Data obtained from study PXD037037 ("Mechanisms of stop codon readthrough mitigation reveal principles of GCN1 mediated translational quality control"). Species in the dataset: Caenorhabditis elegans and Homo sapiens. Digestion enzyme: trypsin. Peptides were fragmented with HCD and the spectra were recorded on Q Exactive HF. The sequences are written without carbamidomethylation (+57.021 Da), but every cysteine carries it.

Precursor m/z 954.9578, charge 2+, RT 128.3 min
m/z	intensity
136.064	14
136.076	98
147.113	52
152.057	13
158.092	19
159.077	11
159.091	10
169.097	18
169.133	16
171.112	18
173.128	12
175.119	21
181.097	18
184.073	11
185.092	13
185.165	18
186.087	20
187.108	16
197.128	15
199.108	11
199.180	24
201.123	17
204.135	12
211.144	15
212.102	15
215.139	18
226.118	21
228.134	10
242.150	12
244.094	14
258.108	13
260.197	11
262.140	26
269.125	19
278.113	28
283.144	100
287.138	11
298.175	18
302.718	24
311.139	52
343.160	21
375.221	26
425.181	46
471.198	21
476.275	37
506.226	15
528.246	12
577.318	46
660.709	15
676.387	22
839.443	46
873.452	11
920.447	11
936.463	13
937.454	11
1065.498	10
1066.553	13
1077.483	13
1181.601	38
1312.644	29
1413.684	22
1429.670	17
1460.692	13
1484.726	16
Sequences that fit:
* FYNATMDQVYVTTLDK: firm
Modified residues: none
Formula: C86H129N19O28S
Precursor mass error: +1.8 ppm
Backbone bonds with an ion: 12 of 15
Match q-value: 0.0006
Species: Caenorhabditis elegans
Order not shown by the fragments: F1-Y2, D7-V9
Peaks accounted for: {"283.144": "a2", "136.076": "Y immonium", "147.113": "y1", "311.139": "b2", "577.318": "y5", "425.181": "b3", "839.443": "y7", "1181.601": "y10", "476.275": "y4", "1312.644": "y11", "278.113": "int. YN", "375.221": "y3", "262.140": "y2", "1413.684": "y12", "676.387": "y6", "343.160": "int. DQV", "186.087": "int. NA", "158.092": "int. NA-CO", "215.139": "int. TL", "201.123": "int. VT", "1484.726": "y13", "197.128": "int. TL-H2O", "506.226": "int. DQVY", "244.094": "int. DQ", "173.128": "int. VT-CO", "228.134": "int. QV"}